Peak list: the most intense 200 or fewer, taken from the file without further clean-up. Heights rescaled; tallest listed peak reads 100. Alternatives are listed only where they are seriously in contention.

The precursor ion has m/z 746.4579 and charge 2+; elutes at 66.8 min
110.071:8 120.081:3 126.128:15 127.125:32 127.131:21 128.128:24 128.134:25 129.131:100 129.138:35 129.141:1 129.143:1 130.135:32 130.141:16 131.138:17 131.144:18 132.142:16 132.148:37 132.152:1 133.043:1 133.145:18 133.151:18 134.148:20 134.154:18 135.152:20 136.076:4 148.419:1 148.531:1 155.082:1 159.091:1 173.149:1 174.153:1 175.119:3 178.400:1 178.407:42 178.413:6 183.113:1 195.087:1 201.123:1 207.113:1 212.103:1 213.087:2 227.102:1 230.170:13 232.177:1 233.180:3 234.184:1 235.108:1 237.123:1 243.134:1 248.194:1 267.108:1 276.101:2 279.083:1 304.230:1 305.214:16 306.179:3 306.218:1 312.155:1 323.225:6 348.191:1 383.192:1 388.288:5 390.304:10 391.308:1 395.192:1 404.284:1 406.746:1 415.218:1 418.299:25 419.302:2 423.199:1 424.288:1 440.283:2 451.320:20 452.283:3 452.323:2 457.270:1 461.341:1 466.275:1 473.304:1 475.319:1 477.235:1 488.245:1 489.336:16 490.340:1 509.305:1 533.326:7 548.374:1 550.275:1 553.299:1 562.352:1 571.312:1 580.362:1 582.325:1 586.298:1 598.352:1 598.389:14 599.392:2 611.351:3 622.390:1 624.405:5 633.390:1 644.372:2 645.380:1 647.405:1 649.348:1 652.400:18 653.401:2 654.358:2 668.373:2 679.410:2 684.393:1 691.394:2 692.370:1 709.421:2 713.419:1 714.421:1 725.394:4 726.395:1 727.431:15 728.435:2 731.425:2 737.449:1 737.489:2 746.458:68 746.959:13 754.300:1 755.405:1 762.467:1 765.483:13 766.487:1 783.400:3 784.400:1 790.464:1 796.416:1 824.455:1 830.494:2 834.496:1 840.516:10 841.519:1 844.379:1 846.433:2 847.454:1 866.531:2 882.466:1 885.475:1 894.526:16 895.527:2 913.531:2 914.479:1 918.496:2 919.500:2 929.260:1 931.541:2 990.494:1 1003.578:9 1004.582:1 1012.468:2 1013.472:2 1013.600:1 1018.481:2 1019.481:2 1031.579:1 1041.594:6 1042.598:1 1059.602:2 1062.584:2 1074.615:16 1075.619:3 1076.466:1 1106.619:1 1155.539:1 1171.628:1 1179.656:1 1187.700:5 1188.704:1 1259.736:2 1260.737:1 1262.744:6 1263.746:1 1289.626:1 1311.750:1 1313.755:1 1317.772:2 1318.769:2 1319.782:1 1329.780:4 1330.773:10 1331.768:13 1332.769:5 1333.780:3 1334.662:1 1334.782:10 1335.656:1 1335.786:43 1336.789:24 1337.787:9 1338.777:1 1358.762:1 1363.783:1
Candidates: {"(tmtpro)-IAYIEFK(tmtpro)": "99%"}
Molecular formula: C60[13C]14H116N10[15N]4O17
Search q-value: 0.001
Taxon: Homo sapiens
Precursor neutral mass: 1490.901 Da
Specificity: one end was not made by the enzyme
Residues whose order the peaks leave open: none
Peak identities:
- reporter ion, 129.131
- parent^2, 746.458
- reporter ion, 132.148
- reporter ion, 129.138
- reporter ion, 127.125
- reporter ion, 130.135
- reporter ion, 128.134
- b1, 418.299
- reporter ion, 128.128
- reporter ion, 127.131
- y1, 451.320
- reporter ion, 135.152
- reporter ion, 134.148
- b3, 652.400
- reporter ion, 131.144
- reporter ion, 134.154
- reporter ion, 133.151
- reporter ion, 133.145
- reporter ion, 131.138
- reporter ion, 132.142
- whole tag, 305.214
- reporter ion, 130.141
- b5, 894.526
- y6, 1074.615
- b2, 489.336
- reporter ion, 126.128
- y3, 727.431
- y2, 598.389
- b4, 765.483
- parent^2 isotope, 746.959
- y4, 840.516
- a1, 390.304
- y5, 1003.578
- b6, 1041.594
- a3, 624.405
- imm(Y), 136.076
- imm(F), 120.081
- y6 isotope, 1075.619
- y3-H2O, 709.421
- a4, 737.489
- y1 isotope, 452.323
- b3 isotope, 653.401
- y3 isotope, 728.435
- a5, 866.531
- y2 isotope, 599.392
- b1 isotope, 419.302
- b5 isotope, 895.527
- y5 isotope, 1004.582
- a6, 1013.600
- b6 isotope, 1042.598
- a2, 461.341
- parent-H2O^2, 737.449
- y4 isotope, 841.519
- b4 isotope, 766.487
- b2 isotope, 490.340
- internal-AY-CO, 207.113
- whole tag isotope, 306.218
- internal-IE, 243.134
- a1 isotope, 391.308
- reporter ion, 132.152
- internal-AYI, 348.191
- reporter ion, 129.143
- reporter ion, 129.141
- internal-AYIE, 477.235
- internal-AY, 235.108

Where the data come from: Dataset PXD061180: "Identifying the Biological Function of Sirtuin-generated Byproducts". In terms of species, the sample is from Homo sapiens. Conditions of this sample: strain: HCT116; material: cell lysate; extract: soluble fraction after 48-58 °C heat gradient; multiplexed treatments: water control, O-acetyl-ADP-ribose, ADP-ribose, nicotinamide, NAD, AMP (1 mM each). The protease here was trypsin. The instrument was Orbitrap Fusion Lumos, and the fragmentation method was HCD.